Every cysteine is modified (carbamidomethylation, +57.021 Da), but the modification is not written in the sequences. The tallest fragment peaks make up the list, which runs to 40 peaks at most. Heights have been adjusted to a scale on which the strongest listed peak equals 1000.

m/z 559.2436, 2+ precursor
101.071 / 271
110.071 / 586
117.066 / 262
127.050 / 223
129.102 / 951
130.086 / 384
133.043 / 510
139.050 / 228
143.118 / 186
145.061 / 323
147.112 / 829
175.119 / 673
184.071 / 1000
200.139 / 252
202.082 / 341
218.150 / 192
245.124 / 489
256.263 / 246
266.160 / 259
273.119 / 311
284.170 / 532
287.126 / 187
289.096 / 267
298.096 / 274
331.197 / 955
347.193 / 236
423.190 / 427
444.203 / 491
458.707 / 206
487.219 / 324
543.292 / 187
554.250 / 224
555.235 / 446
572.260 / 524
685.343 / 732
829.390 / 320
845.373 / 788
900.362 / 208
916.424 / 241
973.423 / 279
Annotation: 147.112 -> y(1) +K, 284.170 -> y(2) +H, 444.203 -> y(3) +C, 572.260 -> y(4) +Q, 685.343 -> y(5) +I, 845.373 -> y(6) +C, 423.190 -> y(6)++, 458.707 -> y(7)++ +A, 973.423 -> y(8) +G, 487.219 -> y(8)++, 145.061 -> b(2) +GS, 202.082 -> b(3) +G, 273.119 -> b(4) +A, 129.102 -> y(1)-H2O, 130.086 -> y(1)-NH3, 266.160 -> y(2)-H2O, 554.250 -> y(4)-H2O, 555.235 -> y(4)-NH3, 127.050 -> b(2)-H2O, 184.071 -> b(3)-H2O, 117.066 -> a(2), 245.124 -> a(4), 289.096 -> internal QC, 298.096 -> internal CH, 101.071 -> imm Q, 110.071 -> imm H, 133.043 -> imm C(cam)
Proposed peptides:
  GSGACIQCHK, probability 90%
Modified residues: only the fixed ones; Elemental formula: C43H72N16O15S2; Calculated mass: 1116.4804 Da; Precursor mass error: -7.0 ppm; Explained intensity: 75%; Source protein: Peregrin (BRPF1, P55201); Taxon: Homo sapiens; Order not fixed by the main ion series: G1-S2

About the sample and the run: The sample derives from Homo sapiens. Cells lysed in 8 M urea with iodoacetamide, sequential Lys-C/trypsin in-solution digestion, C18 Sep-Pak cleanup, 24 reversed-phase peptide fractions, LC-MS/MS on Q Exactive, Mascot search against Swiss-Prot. The sample: run type: fraction series; strain: MHCC97H; material: cells; health: hepatocellular carcinoma; method: Q Exactive, data-dependent LC-MS/MS. Fragmented using HCD.